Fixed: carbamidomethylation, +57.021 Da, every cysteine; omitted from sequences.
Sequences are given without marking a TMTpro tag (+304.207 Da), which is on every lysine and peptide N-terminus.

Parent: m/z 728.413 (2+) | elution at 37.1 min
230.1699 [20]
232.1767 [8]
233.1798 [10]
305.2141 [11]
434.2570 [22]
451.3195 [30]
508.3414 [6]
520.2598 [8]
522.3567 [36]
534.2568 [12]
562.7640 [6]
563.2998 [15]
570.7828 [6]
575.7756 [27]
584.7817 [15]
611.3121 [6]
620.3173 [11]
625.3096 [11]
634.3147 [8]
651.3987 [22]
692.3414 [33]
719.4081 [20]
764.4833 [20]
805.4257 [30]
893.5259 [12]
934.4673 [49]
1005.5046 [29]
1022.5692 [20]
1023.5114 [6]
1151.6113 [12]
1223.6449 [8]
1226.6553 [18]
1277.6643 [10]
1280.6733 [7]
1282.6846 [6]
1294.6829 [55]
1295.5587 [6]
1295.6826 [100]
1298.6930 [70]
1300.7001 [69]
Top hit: EEELEAK
Chance of being right: 99%
Mods: only the fixed ones
Formula: C51[13C]14H108N10[15N]4O22
Calculated mass: 1454.8114 Da
Intensity explained: 40%
Backbone bonds with an ion: 6 of 6
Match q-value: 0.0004
Protein: Actin-associated protein FAM107A (Fam107a, Q78TU8)
Location: 84-90
Species: Mus musculus
Precursor neutral mass: 1454.811 Da
Peak labels: 451.3195: y(1) | 522.3567: y(2) | 651.3987: y(3) | 764.4833: y(4) | 893.5259: y(5) | 1022.5692: y(6) | 434.2570: b(1) | 563.2998: b(2) | 692.3414: b(3) | 805.4257: b(4) | 934.4673: b(5) | 1005.5046: b(6) | 719.4081: prec-H2O^2+ | 305.2141: cleaved tag

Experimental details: Species of origin: Mus musculus. Sample details: extract: streptavidin-enriched biotinylated proteins; fraction: fraction 1. Protein cleavage by trypsin. Dissociation method: HCD.